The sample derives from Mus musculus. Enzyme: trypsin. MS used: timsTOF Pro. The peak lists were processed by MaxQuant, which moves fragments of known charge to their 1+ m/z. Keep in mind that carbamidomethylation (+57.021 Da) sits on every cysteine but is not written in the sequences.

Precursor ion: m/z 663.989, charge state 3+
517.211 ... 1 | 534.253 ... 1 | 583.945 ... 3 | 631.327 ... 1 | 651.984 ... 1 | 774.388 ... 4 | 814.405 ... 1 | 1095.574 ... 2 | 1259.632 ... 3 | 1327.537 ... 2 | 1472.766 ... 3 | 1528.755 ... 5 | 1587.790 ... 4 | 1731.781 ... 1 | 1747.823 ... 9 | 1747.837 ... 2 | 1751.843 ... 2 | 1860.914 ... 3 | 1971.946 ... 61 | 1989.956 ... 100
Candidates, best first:
1) EICDK[hydroxyisobutyryl]YHAIHADIYR	outside chance
Observed mass: 1988.945 Da
Ion assignments: y6 774.388 | y9 1095.574 | y11 1472.766 | y12 1587.790 | y13 1747.823 | y14 1860.914 | prec 1989.956